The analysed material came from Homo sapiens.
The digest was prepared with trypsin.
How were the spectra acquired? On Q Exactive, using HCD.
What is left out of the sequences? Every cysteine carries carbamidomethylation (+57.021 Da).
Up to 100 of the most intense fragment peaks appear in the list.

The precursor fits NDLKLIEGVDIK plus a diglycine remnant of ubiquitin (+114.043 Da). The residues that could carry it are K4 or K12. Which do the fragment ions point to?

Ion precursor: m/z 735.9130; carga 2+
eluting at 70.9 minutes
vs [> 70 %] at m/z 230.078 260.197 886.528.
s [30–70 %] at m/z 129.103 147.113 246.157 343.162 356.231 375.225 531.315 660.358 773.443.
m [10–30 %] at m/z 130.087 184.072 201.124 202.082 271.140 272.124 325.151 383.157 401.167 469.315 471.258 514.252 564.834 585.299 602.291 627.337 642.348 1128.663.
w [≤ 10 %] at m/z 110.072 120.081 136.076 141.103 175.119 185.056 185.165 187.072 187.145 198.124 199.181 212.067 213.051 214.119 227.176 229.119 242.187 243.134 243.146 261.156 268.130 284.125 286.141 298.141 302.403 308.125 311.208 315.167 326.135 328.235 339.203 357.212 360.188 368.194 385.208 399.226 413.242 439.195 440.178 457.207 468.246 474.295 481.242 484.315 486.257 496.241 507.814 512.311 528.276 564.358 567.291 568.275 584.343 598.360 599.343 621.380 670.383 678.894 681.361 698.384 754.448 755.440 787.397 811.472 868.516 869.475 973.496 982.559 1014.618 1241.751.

The peptide is NDLK(gg)LIEGVDIK; the site is K4. Modification at K4 explains y(2) at 260.197, y(7) at 773.443 and y(8) at 886.528; modification at K12 does not.

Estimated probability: 0.99
Annotated peaks: 147.113 y(1) +K, 260.197 y(2) +I, 375.225 y(3) +D, 474.295 y(4) +V, 531.315 y(5) +G, 660.358 y(6) +E, 773.443 y(7) +I, 886.528 y(8) +L, 1128.663 y(9) +K(gg), 564.834 y(9)++, 1241.751 y(10) +L, 621.380 y(10)++, 678.894 y(11)++ +D, 230.078 b(2) +ND, 343.162 b(3) +L, 585.299 b(4) +K(gg), 698.384 b(5) +L, 811.472 b(6) +I, 129.103 y(1)-H2O, 130.087 y(1)-NH3, 242.187 y(2)-H2O, 357.212 y(3)-H2O, 642.348 y(6)-H2O, 868.516 y(8)-H2O, 670.383 y(11)-NH3++, 212.067 b(2)-H2O, 213.051 b(2)-NH3, 325.151 b(3)-H2O, 326.135 b(3)-NH3, 567.291 b(4)-H2O, 568.275 b(4)-NH3, 681.361 b(5)-NH3, 202.082 a(2), 315.167 a(3), 187.072 int EG, 199.181 int LI-CO, 201.124 int DL-CO, 227.176 int LI, 229.119 int DL, 243.134 int IE, 268.130 int EGV-H2O, 272.124 int GVD, 286.141 int EGV, 328.235 int LK(gg)-CO, 356.231 int LK(gg), 385.208 int GVDI, 399.226 int IEGV, 401.167 int EGVD, 413.242 int LIEG, 469.315 int LK(gg)L, 471.258 int DLK(gg), 584.343 int DLK(gg)L, 598.360 int K(gg)LIE